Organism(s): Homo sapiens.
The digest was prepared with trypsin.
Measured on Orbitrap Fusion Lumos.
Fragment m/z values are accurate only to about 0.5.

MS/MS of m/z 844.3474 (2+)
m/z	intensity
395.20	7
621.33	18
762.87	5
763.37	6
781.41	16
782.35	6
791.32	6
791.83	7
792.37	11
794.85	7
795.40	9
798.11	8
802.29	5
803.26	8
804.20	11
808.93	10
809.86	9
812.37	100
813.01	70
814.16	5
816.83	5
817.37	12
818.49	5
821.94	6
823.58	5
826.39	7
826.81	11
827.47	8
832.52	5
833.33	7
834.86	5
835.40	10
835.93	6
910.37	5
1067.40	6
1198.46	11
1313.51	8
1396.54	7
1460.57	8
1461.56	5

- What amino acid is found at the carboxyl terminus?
  R, arginine.

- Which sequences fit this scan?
  VKM[Oxidation]DC[Carbamidomethyl]QEC[Carbamidomethyl]PEGYR - 0.99

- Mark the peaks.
  621.33	y5
781.41	y6
1198.46	y9
835.40	precursor-18^2
1460.57	y11
1313.51	y10
794.85	y12^2
395.20	y3
782.35	y6+i
1067.40	b8
763.37	y6-18
910.37	y7
1461.56	y11+i

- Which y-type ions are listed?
  y3, y5, y6, y7, y9, y10, y11 and y12.